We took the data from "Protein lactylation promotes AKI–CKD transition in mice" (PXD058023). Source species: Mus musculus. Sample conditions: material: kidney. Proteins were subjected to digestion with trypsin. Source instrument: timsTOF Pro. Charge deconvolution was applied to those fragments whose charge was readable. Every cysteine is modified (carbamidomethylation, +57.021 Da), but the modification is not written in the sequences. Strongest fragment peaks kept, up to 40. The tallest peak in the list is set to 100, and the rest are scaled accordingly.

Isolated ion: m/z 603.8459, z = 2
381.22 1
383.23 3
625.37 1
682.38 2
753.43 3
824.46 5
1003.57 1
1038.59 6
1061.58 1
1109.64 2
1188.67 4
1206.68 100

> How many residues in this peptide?
11 amino acid residues.

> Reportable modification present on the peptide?
Yes, it has hydroxyisobutyrylation on K3.

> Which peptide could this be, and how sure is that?
PAK[+86.0368]AAVHLEGK
Estimated confidence: 90%

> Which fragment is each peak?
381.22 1 b7^2
383.23 3 b3
625.37 1 n/a
682.38 2 y6
753.43 3 y7
824.46 5 y8
1003.57 1 b9
1038.59 6 y9
1061.58 1 n/a
1109.64 2 y10
1188.67 4 n/a
1206.68 100 precursor